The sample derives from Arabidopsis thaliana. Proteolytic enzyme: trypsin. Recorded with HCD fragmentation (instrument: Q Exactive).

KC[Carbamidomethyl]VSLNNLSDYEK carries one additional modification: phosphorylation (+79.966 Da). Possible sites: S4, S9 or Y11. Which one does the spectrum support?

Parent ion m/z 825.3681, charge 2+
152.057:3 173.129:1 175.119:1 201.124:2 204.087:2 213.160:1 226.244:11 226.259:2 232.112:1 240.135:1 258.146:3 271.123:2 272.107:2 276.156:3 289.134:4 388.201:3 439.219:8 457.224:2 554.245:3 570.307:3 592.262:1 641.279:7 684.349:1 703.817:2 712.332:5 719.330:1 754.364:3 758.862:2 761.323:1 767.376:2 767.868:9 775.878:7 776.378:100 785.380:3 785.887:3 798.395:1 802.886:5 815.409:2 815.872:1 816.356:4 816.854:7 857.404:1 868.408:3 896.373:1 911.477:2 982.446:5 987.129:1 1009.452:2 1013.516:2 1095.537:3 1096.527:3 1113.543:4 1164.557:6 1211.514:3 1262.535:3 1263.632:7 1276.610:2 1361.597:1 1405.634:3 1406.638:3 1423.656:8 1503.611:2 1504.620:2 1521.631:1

For y5 at 641.279, y6 at 754.364 and y8 at 982.446, S4 gives a match and placement on S9 gives none. The ion evidence from y3 at 439.219, y5 at 641.279 and y8 at 982.446 matches a modified S4 and not a modification on Y11. KC[Carbamidomethyl]VS[Phospho]LNNLSDYEK, modified at S4.

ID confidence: 99%
Interpreted peaks:
776.378 precursor-H3PO4++
439.219 y3
1423.656 y12-H3PO4
1263.632 y11-H3PO4
816.854 precursor-NH3++
641.279 y5
1164.557 y10-H3PO4
982.446 y8
712.332 y12-H3PO4++
1113.543 b10-H3PO4
289.134 b2
816.356 precursor-H2O++
554.245 y4
1406.638 b12-H3PO4 M+1
276.156 y2
754.364 y6
1095.537 y9
1405.634 b12-H3PO4
1211.514 b10
258.146 y2-H2O
1262.535 y10
388.201 b3
868.408 y7
570.307 b5-H3PO4
911.477 b8-H3PO4
201.124 internal-LS
272.107 b2-NH3
1504.620 y12-NH3
1009.452 b8
1503.611 b12
457.224 b4-H3PO4
271.123 b2-H2O
1276.610 b11-H3PO4
173.129 internal-LS-CO
761.323 y12++
684.349 b6-H3PO4
1521.631 y12
1361.597 y11
896.373 b7
798.395 b7-H3PO4